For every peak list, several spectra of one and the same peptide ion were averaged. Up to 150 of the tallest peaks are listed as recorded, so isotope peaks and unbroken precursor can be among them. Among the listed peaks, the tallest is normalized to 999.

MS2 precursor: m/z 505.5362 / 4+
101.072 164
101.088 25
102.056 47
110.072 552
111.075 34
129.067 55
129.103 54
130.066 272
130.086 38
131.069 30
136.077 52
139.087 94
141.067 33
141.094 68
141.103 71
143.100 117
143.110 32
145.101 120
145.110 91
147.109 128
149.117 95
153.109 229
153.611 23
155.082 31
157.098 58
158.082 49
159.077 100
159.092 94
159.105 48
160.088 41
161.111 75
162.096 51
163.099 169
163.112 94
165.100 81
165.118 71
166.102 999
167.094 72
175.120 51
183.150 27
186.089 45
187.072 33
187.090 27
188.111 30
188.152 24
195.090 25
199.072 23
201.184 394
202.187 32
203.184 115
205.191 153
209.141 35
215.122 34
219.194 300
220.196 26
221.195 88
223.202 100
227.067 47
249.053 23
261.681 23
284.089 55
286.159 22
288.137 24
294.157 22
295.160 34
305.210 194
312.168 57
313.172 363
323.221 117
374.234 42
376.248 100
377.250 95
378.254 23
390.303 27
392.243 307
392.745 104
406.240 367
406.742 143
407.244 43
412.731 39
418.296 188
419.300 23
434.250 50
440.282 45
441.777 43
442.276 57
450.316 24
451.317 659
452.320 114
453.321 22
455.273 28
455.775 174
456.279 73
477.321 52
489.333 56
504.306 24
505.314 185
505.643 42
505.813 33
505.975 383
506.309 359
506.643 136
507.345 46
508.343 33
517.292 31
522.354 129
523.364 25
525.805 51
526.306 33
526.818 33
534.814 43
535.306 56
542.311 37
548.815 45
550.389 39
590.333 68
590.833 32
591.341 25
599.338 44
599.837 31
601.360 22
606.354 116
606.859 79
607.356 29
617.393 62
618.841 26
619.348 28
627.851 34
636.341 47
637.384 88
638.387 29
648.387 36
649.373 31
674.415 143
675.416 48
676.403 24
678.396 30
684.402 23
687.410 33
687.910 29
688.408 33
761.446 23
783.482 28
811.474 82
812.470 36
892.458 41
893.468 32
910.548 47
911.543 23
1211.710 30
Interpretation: [iTRAQ8plex]-IAQGHVWTGQDAK[iTRAQ8plex] (confidence 99%)
Theoretical neutral mass: 2018.1159 Da; Bond coverage: 12 of 12; Protein: Protease 4 (sppA, P08395); Protein positions: 506-518; Order not shown by the fragments: none
Fragment annotation:
mz,ion
451.317,y(1)
522.354,y(2)
261.681,y(2)^2+
637.384,y(3)
418.296,b(1)
489.333,b(2)
617.393,b(3)
674.415,b(4)
811.474,b(5)
406.240,b(5)^2+
910.548,b(6)
455.775,b(6)^2+
548.815,b(7)^2+
599.338,b(8)^2+
627.851,b(9)^2+
590.333,b(8)-H2O^2+
618.841,b(9)-H2O^2+
390.303,a(1)
783.482,a(5)
294.157,internal-GHV
101.072,imm. Q
110.072,imm. H
159.092,imm. W
305.210,cleaved tag
111.075,imm. H 13C
406.742,b(5)^2+ 13C
407.244,b(5)^2+ 13C2
419.300,b(1) 13C
452.320,y(1) 13C
453.321,y(1) 13C2
456.279,b(6)^2+ 13C
523.364,y(2) 13C
590.833,b(8)-H2O^2+ 13C
591.341,b(8)-H2O^2+ 13C2
599.837,b(8)^2+ 13C
619.348,b(9)-H2O^2+ 13C
638.387,y(3) 13C
675.416,b(4) 13C
812.470,b(5) 13C
911.543,b(6) 13C

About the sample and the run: The sample is from Escherichia coli. Precursors were fragmented using HCD.